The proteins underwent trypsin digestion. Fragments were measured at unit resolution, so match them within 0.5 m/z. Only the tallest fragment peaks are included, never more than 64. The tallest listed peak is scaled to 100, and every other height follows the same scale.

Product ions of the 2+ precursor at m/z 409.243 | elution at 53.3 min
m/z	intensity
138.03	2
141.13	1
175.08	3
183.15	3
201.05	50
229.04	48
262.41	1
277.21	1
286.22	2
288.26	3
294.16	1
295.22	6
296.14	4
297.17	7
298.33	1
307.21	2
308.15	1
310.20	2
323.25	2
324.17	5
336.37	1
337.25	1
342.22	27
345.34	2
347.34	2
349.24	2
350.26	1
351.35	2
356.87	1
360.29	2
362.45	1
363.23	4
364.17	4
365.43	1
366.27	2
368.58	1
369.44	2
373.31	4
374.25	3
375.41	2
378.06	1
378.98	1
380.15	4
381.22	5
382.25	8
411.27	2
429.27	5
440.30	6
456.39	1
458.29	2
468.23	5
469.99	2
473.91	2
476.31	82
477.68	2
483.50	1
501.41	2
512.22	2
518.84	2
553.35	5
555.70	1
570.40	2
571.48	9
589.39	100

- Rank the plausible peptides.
  DLLSTLR
Confidence: highly likely
Other candidates: nothing close

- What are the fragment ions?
  175.08 y(1), 201.05 a(2), 229.04 b(2), 288.26 y(2), 295.22 y(5)(2+), 324.17 b(3)-H2O, 342.22 b(3), 429.27 b(4), 476.31 y(4), 571.48 y(5)-H2O, 589.39 y(5)

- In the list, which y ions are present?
  y1, y2, y4 and y5.